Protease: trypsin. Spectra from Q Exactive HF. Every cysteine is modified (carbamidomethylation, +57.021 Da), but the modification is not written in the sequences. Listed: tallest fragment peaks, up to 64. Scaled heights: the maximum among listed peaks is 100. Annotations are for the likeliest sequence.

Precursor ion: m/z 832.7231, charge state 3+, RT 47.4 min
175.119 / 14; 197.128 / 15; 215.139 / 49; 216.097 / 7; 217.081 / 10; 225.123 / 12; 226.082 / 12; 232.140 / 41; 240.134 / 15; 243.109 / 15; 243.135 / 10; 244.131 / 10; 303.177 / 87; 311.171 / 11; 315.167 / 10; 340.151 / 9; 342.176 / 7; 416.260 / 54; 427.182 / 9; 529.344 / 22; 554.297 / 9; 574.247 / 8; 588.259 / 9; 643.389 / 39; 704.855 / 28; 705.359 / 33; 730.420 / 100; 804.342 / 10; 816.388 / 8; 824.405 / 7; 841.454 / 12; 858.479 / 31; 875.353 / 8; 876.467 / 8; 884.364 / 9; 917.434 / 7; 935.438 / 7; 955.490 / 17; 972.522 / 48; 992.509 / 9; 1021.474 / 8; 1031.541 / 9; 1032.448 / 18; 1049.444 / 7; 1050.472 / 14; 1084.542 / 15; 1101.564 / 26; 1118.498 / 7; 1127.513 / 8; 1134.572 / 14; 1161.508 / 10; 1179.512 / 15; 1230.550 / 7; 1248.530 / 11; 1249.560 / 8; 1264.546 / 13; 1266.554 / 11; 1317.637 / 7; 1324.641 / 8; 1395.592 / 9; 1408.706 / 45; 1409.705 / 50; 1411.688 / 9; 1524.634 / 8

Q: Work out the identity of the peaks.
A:
  175.12 y1 +R
  232.14 y2 +G
  303.18 y3 +A
  416.26 y4 +I
  529.34 y5 +L
  643.39 y6 +N
  730.42 y7 +S
  858.48 y8 +Q
  972.52 y9 +N
  1101.56 y10 +E
  1317.64 y12 +SE
  1127.51 y20^2+
  243.14 b2 +EI
  935.44 b8
  1050.47 b9 +D
  1179.51 b10 +E
  1266.55 b11 +S
  1395.59 b12 +E
  1524.63 b13 +E
  841.45 y8-NH3
  955.49 y9-NH3
  1084.54 y10-NH3
  1118.50 y20-H2O^2+
  225.12 b2-H2O
  340.15 b3-H2O
  427.18 b4-H2O
  574.25 b5-H2O
  816.39 b7-H2O
  917.43 b8-H2O
  1248.53 b11-H2O
  875.35 b15-NH3^2+
  215.14 a2
  216.10 int NT
  217.08 int TD
  243.11 int NQ
  315.17 int SNL

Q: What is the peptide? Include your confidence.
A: EIDSFKNTDESEENQSNLIAGR 0.99

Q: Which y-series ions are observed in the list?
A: y1, y2, y3, y4, y5, y6, y7, y8, y9, y10, y12 and y20.